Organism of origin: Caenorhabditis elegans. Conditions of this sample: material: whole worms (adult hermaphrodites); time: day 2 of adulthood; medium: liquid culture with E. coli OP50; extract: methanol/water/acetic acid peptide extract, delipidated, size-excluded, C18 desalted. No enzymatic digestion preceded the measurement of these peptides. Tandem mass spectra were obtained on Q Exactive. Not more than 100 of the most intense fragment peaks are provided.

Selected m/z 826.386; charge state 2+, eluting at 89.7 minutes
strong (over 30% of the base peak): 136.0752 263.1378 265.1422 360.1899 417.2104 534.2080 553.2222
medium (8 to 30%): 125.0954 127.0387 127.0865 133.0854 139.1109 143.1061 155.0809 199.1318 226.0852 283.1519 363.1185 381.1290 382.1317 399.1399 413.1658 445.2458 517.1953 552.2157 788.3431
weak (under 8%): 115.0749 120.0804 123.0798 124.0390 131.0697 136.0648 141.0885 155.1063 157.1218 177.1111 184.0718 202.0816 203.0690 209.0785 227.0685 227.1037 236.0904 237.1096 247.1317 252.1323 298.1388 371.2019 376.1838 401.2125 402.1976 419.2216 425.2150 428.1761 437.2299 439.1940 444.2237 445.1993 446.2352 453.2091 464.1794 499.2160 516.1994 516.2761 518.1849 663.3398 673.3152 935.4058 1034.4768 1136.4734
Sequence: SNPEADFLDFVGPPF (confidence 99%)
Modified residues: none | Calculated monoisotopic mass: 1650.7566 Da | Bonds covered: 8 of 14 | From protein: Hydroxyacid-oxoacid transhydrogenase, mitochondrial (hphd-1, Q9U2M4) | Residues: 151-165 | Measured neutral mass: 1650.757 Da
Peak annotations: 120.0804 [immonium F], 184.0718 [b2-H2O], 202.0816 [b2], 252.1323 [int(GPP)], 263.1378 [y2], 298.1388 [int(PEA)], 360.1899 [y3], 376.1838 [int(DFL)], 413.1658 [int(PEAD)], 417.2104 [y4], 428.1761 [b4], 499.2160 [b5], 516.2761 [y5], 663.3398 [y6], 673.3152 [int(PEADFL)], 1136.4734 [b10]